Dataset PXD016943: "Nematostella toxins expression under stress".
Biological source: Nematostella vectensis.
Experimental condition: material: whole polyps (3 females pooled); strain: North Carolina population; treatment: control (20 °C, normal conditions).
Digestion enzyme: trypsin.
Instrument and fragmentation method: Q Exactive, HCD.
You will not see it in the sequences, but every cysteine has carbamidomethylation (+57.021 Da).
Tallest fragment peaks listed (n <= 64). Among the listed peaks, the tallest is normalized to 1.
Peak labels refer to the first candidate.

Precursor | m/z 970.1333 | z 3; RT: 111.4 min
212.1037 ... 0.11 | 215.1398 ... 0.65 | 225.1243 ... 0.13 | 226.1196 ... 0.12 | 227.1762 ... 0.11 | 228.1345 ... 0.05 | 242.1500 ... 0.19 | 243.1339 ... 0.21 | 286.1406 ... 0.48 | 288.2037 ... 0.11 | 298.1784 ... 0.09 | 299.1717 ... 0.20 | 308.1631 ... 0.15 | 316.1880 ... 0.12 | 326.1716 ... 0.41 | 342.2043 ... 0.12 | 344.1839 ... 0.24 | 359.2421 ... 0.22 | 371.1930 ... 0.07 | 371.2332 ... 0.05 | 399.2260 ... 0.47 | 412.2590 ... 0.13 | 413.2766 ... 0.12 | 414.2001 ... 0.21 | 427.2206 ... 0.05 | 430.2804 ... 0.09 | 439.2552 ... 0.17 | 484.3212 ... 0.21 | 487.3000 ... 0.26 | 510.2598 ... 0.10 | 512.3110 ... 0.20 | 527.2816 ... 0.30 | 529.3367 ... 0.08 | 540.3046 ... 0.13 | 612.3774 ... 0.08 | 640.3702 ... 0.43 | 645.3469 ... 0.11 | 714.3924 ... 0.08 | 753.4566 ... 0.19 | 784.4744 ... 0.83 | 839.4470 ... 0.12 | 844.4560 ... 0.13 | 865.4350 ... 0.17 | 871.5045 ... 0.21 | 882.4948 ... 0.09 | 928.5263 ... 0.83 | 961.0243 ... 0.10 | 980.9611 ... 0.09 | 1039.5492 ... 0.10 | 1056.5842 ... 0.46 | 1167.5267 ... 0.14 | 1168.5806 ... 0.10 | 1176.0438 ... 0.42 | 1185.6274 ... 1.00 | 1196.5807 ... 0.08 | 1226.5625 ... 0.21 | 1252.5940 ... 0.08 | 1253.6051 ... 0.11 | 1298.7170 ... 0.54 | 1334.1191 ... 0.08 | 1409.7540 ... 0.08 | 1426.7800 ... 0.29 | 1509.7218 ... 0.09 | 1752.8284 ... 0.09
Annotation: [(215.14, "a_2"), (1176.04, "y_22++"), (326.17, "b_3-H2O"), (344.18, "b_3"), (1226.56, "y_23++"), (243.13, "b_2"), (865.44, "y_7"), (439.26, "b_4-H2O"), (1167.53, "y_22-NH3++"), (540.30, "b_5-H2O"), (225.12, "b_2-H2O"), (316.19, "a_3"), (645.35, "y_5"), (1253.61, "y_11 iso1"), (1752.83, "y_17"), (1509.72, "y_14"), (1196.58, "b_11-NH3"), (1252.59, "y_11"), (228.13, "int. GIG")]
Proposed sequence: EITITPNSNWGGEGSLGCGIGYGYLHR
Estimated confidence: 90%
Could also be: nothing close
Modified residues: only the fixed ones
Molecular formula: C127H190N36O41S
Precursor mass error: +5.9 ppm
Intensity explained: 26%
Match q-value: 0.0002
Species: Nematostella vectensis
Measured neutral mass: 2907.378 Da
Another precursor seems to contribute: LIDGLQIEQGSPSLGAALR, charge 2, m/z 969.54; its peaks: b_2 227.18, y_2 288.20, b_3 342.20, y_3 359.24, b_4 399.23, y_4 430.28, y_5 487.30, b_5 512.31, b_6 640.37, b_7 753.46, y_8 784.47, y_9 871.50, b_8 882.49, y_10 928.53, y_11 1056.58, y_12 1185.63, y_13 1298.72